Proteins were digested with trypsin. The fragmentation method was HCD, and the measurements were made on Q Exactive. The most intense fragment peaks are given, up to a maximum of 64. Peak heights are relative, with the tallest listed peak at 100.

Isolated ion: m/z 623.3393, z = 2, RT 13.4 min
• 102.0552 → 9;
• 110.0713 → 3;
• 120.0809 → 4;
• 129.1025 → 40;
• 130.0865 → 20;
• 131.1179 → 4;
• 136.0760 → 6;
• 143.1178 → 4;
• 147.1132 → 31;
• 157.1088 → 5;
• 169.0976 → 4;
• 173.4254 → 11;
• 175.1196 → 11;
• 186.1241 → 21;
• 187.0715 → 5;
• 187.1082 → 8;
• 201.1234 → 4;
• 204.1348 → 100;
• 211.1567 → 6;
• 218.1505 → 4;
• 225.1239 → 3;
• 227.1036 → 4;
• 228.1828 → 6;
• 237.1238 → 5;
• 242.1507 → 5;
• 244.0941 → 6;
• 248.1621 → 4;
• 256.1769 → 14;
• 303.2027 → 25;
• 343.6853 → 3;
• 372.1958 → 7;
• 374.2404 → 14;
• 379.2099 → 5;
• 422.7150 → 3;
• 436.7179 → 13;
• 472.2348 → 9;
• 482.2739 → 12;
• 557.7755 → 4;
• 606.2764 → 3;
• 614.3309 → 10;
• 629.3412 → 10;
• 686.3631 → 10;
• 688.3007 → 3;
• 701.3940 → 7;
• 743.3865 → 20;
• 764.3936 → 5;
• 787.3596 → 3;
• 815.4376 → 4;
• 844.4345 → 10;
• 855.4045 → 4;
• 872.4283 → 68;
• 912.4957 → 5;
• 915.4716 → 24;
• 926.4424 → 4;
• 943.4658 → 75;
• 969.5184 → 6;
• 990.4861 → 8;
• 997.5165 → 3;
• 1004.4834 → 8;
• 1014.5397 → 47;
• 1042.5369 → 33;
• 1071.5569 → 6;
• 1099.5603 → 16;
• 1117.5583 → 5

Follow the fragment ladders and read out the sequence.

The uncharged mass of the precursor at m/z 623.3393 (2+) is 1244.664 Da.

Starting from water plus a proton (19.018), the y series reads from the C-terminus:
y1 147.1132: +128.0954 = K
y2 204.1348: +57.0216 = G
y3 303.2027: +99.0679 = V
y4 374.2404: +71.0377 = A
y? 764.3936: +390.1532 = residues not identified by this step
y? 990.4861: +226.0925 = a gap that fits E + P (order open)
Taking the last y ion from MH+ leaves 255.19 = a gap that fits R + V (order open)

For the b series, read from the N-terminus and start from a proton (1.007):
b2 256.1769: +255.1696 = a gap that fits R + V (order open)
b4 482.2739: +226.0970 = a gap that fits E + P (order open)
b5 629.3412: +147.0673 = F
b6 686.3631: +57.0219 = G
b7 743.3865: +57.0234 = G
b8 872.4283: +129.0418 = E
b9 943.4658: +71.0375 = A
b10 1042.5369: +99.0711 = V
b11 1099.5603: +57.0234 = G
Interval from the last b ion to the full peptide (MH+ less H2O): 128.10 = K

Putting the steps together: [gap 255.1696][gap 226.0970]FGGEAVGK. This is not a full sequence.

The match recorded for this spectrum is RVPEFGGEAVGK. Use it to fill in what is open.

255.1696 Da is RV, whose residues add up to 255.170.
226.0970 Da is PE, whose residues add up to 226.095.
The peptide's calculated mass is 1244.651 Da.

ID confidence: 90%
Peak annotations:
mz,ion
147.1132,y1+
204.1348,y2+
303.2027,y3+
374.2404,y4+
764.3936,y8+
990.4861,y10+
256.1769,b2+
482.2739,b4+
629.3412,b5+
686.3631,b6+
343.6853,b6++
743.3865,b7+
372.1958,b7++
872.4283,b8+
436.7179,b8++
943.4658,b9+
472.2348,b9++
1042.5369,b10+
1099.5603,b11+
129.1025,y1-H2O+
130.0865,y1-NH3+
186.1241,y2-H2O+
187.1082,y2-NH3+
1071.5569,y11-H2O+
855.4045,b8-NH3+
926.4424,b9-NH3+
228.1828,a2+
844.4345,a8+
915.4716,a9+
1014.5397,a10+
614.3309,p-H2O++
187.0715,int(GE)
227.1036,int(PE)
244.0941,int(GGE)
102.0552,E immonium
120.0809,F immonium